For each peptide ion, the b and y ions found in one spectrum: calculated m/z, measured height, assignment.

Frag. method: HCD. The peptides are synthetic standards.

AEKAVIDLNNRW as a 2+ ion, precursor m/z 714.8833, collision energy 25
201.087 7 b2
329.182 18 b3
361.198 2 y2
400.219 55 b4
475.241 6 y3
499.287 64 b5
589.284 18 y4
612.372 32 b6
612.838 20 b11 2+
614.844 91 y10 2+
679.365 10 y11 2+
702.368 38 y5
727.398 19 b7
817.395 70 y6
840.483 6 b8
930.479 100 y7
954.525 3 b9
1029.548 67 y8
1068.568 1 b10
1100.585 67 y9
1228.680 6 y10

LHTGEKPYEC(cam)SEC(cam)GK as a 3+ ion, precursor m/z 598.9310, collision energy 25
251.150 42 b2
352.198 6 b3
364.165 4 y3
565.218 8 y9 2+
580.240 2 y5
629.266 4 y10 2+
722.298 17 y12 2+
740.270 4 y6
772.821 100 y13 2+
841.351 2 y14 2+
869.313 4 y7
1129.429 8 y9

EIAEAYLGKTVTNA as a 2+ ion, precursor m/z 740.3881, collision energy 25
204.098 35 y2
243.134 34 b2
305.146 34 y3
314.171 26 b3
443.214 24 b4
514.251 33 b5
619.325 4 y12 2+
633.357 18 y6
638.843 5 b12 2+
677.314 37 b6
690.378 100 y7
695.864 14 b13 2+
790.398 21 b7
803.462 58 y8
847.420 7 b8
966.525 63 y9
1037.563 45 y10
1076.562 8 b10
1166.605 19 y11
1175.631 21 b11
1237.642 29 y12
1276.678 17 b12

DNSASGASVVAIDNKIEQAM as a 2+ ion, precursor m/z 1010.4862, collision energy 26
150.058 15 y1
221.095 20 y2
230.077 17 b2
317.109 17 b3
349.154 35 y3
388.146 14 b4
475.178 17 b5
478.197 17 y4
532.200 8 b6
591.281 7 y5
603.237 36 b7
690.269 22 b8
715.350 3 b15 2+
719.376 16 y6
771.892 4 b16 2+
789.337 26 b9
833.419 33 y7
836.413 11 b17 2+
888.406 33 b10
900.442 23 b18 2+
935.961 41 b19 2+
948.445 99 y8
959.443 34 b11
1061.530 57 y9
1072.527 21 b12
1132.567 100 y10
1231.635 83 y11
1330.703 16 y12
1417.736 21 y13
1488.773 3 y14
1542.776 4 b16
1545.794 3 y15

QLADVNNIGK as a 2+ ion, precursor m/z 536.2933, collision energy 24
147.113 2 y1
204.134 9 y2
242.150 7 b2
313.187 2 b3
317.218 2 y3
415.722 6 y8 2+
431.261 2 y4
527.282 100 b5
545.304 16 y5
644.373 12 y6
759.400 14 y7
830.437 24 y8
943.521 2 y9

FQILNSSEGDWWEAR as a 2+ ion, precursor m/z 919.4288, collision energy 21
175.119 8 y1
246.156 17 y2
276.134 100 b2
375.199 23 y3
389.218 74 b3
502.302 26 b4
561.278 19 y4
616.345 14 b5
668.781 1 y11 2+
703.377 10 b6
725.323 2 y12 2+
747.357 12 y5
781.865 17 y13 2+
790.409 3 b7
845.895 3 y14 2+
862.384 4 y6
976.473 1 b9
1048.448 11 y8
1091.500 3 b10
1135.480 20 y9
1222.512 21 y10
1277.580 3 b11
1336.555 33 y11
1449.639 24 y12
1463.659 2 b12
1562.723 14 y13
1592.702 1 b13
1663.739 1 b14

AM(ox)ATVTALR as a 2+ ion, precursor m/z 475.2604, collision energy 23
175.119 3 y1
219.080 38 b2
288.203 2 y2
290.117 16 b3
359.240 4 y3
391.165 7 b4
439.742 14 y8 2+
460.288 23 y4
490.233 2 b5
559.356 20 y5
660.404 35 y6
731.441 100 y7

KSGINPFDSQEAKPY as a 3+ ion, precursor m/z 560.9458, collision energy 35
182.081 20 y1
216.134 3 b2
250.645 4 b5 2+
273.156 1 b3
279.134 94 y2
299.171 6 b6 2+
368.187 1 y6 2+
386.240 15 b4
407.229 18 y3
430.219 3 b8 2+
473.735 4 b9 2+
478.266 17 y4
500.283 100 b5
591.277 3 y10 2+
597.336 18 b6
607.309 21 y5
735.367 4 y6
744.404 9 b7
822.399 8 y7
859.431 17 b8
937.426 10 y8
946.463 4 b9
1074.521 2 b10
1274.601 1 b12

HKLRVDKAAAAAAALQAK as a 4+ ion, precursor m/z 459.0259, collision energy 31
127.087 2 b3 3+
147.113 22 y1
218.150 23 y2
230.150 4 y4 2+
265.668 4 y5 2+
266.161 14 b2
268.177 1 b4 2+
301.187 9 y6 2+
316.863 2 b8 3+
336.706 3 y7 2+
340.542 6 b9 3+
346.208 28 y3
364.221 18 b10 3+
375.224 8 b6 2+
379.245 24 b3
387.900 22 b11 3+
411.579 16 b12 3+
435.258 7 b13 3+
439.272 7 b7 2+
458.937 5 b14 3+
459.293 79 y4
474.791 25 b8 2+
510.309 53 b9 2+
523.314 17 y16 3+
530.330 100 y5
539.318 1 b16 3+
545.828 73 b10 2+
566.012 2 y17 3+
581.346 77 b11 2+
601.367 91 y6
616.865 45 b12 2+
652.383 21 b13 2+
672.404 36 y7
687.902 11 b14 2+
743.441 10 y8
744.444 6 b15 2+
749.442 8 b6
784.468 1 y16 2+
814.478 2 y9
948.574 1 b8
1019.611 2 b9
1161.685 1 b11

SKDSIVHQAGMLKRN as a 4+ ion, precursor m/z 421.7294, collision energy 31
133.061 17 y1
216.134 14 b2
265.674 8 y4 2+
289.162 10 y2
331.161 9 b3
352.191 30 y9 3+
359.705 6 y6 2+
385.213 18 y10 3+
395.224 18 y7 2+
417.257 40 y3
422.908 14 y11 3+
448.235 6 b8 2+
451.919 21 y12 3+
459.253 42 y8 2+
490.261 61 y13 3+
527.782 100 y9 2+
530.341 30 y4
531.277 16 b5
532.959 8 y14 3+
577.317 52 y10 2+
630.346 6 b6
633.859 19 y11 2+
718.403 14 y6
789.440 21 y7
917.499 21 y8